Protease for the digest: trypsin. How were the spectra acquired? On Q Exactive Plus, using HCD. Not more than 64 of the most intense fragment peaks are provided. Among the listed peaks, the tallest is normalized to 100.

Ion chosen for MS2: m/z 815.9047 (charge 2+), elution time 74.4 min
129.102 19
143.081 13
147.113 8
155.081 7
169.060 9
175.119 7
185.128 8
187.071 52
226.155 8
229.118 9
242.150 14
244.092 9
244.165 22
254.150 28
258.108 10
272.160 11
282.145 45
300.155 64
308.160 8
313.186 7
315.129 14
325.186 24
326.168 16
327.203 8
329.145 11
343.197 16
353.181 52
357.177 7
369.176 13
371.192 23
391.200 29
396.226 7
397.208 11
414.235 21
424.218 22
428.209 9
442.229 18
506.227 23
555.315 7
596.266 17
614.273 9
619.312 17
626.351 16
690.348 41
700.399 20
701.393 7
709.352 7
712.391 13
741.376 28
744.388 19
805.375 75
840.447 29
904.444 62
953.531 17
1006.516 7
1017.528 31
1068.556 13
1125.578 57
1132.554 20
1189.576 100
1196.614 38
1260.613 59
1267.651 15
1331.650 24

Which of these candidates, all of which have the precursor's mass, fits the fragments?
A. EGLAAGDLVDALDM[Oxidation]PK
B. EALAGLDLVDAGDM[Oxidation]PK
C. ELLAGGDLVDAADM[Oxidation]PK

Choose A, EGLAAGDLVDALDM[Oxidation]PK.

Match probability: 0.99
Assigned peaks:
| m/z | ion |
|---|---|
| 129.102 | y1-18 |
| 143.081 | int. AA |
| 147.113 | y1 |
| 169.060 | b2-18 |
| 185.128 | int. LA |
| 187.071 | b2 |
| 226.155 | y2-18 |
| 229.118 | int. DL |
| 242.150 | int. GLA |
| 244.092 | int. AGD |
| 244.165 | y2 |
| 272.160 | a3 |
| 282.145 | b3-18 |
| 300.155 | b3 |
| 313.186 | int. GLAA |
| 315.129 | int. AAGD |
| 327.203 | y3-64 |
| 343.197 | a4 |
| 353.181 | b4-18 |
| 357.177 | int. AGDL |
| 371.192 | b4 |
| 391.200 | y3 |
| 414.235 | a5 |
| 424.218 | b5-18 |
| 442.229 | b5 |
| 506.227 | y4 |
| 555.315 | y5-64 |
| 596.266 | b7-18 |
| 614.273 | b7 |
| 619.312 | y5 |
| 626.351 | y6-64 |
| 690.348 | y6 |
| 709.352 | b8-18 |
| 741.376 | y7-64 |
| 805.375 | y7 |
| 840.447 | y8-64 |
| 904.444 | y8 |
| 953.531 | y9-64 |
| 1017.528 | y9 |
| 1068.556 | y10-64 |
| 1125.578 | b12 |
| 1132.554 | y10 |
| 1189.576 | y11 |
| 1196.614 | y12-64 |
| 1260.613 | y12 |
| 1267.651 | y13-64 |
| 1331.650 | y13 |